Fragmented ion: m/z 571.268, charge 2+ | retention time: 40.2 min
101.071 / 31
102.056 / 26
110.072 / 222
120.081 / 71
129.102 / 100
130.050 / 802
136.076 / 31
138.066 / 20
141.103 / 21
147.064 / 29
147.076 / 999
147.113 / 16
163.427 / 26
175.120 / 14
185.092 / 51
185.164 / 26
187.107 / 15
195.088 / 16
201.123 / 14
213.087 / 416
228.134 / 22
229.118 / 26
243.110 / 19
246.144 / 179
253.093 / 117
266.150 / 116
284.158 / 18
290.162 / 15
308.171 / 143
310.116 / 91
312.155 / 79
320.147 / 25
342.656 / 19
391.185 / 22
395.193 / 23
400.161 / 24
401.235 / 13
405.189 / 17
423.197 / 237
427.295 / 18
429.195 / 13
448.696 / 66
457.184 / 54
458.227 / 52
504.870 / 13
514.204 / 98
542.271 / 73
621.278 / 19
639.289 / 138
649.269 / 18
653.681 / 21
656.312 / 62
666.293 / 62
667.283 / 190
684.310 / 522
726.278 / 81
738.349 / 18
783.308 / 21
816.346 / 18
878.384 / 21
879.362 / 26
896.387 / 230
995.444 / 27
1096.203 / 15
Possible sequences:
- LGHDFNPDVQ (confidence 0.99)
Modified residues: none | Monoisotopic mass: 1140.5200 Da | Matched intensity: 83% | Backbone bonds with an ion: 6 of 9 | Order taken from the database: L1-H3, F5-N6
Peak assignments:
101.071 / 31 <imm. Q>
102.056 / 26 <unassigned>
110.072 / 222 <imm. H>
120.081 / 71 <imm. F>
129.102 / 100 <unassigned>
130.050 / 802 <y1-NH3>
136.076 / 31 <unassigned>
138.066 / 20 <unassigned>
141.103 / 21 <unassigned>
147.064 / 29 <unassigned>
147.076 / 999 <y1>
147.113 / 16 <unassigned>
163.427 / 26 <unassigned>
175.120 / 14 <unassigned>
185.092 / 51 <int. PD-CO>
185.164 / 26 <unassigned>
187.107 / 15 <unassigned>
195.088 / 16 <int. GH>
201.123 / 14 <unassigned>
213.087 / 416 <int. PD>
228.134 / 22 <y2-H2O>
229.118 / 26 <y2-NH3>
243.110 / 19 <unassigned>
246.144 / 179 <y2>
253.093 / 117 <int. HD>
266.150 / 116 <unassigned>
284.158 / 18 <unassigned>
290.162 / 15 <b3-H2O>
308.171 / 143 <b3>
310.116 / 91 <int. GHD>
312.155 / 79 <int. PDV>
320.147 / 25 <unassigned>
342.656 / 19 <b6(2+)>
391.185 / 22 <b7(2+)>
395.193 / 23 <unassigned>
400.161 / 24 <int. HDF>
401.235 / 13 <unassigned>
405.189 / 17 <b4-H2O>
423.197 / 237 <b4>
427.295 / 18 <unassigned>
429.195 / 13 <unassigned>
448.696 / 66 <b8(2+)>
457.184 / 54 <int. GHDF>
458.227 / 52 <y4>
504.870 / 13 <unassigned>
514.204 / 98 <int. HDFN>
542.271 / 73 <unassigned>
621.278 / 19 <unassigned>
639.289 / 138 <unassigned>
649.269 / 18 <unassigned>
653.681 / 21 <unassigned>
656.312 / 62 <a6>
666.293 / 62 <b6-H2O>
667.283 / 190 <b6-NH3>
684.310 / 522 <b6>
726.278 / 81 <unassigned>
738.349 / 18 <unassigned>
783.308 / 21 <unassigned>
816.346 / 18 <y7-H2O>
878.384 / 21 <b8-H2O>
879.362 / 26 <b8-NH3>
896.387 / 230 <b8>
995.444 / 27 <b9>
1096.203 / 15 <unassigned>

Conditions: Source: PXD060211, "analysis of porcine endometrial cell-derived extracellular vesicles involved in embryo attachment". This one is from Sus scrofa domesticus. Protease for the digest: trypsin. These spectra were measured on Q Exactive.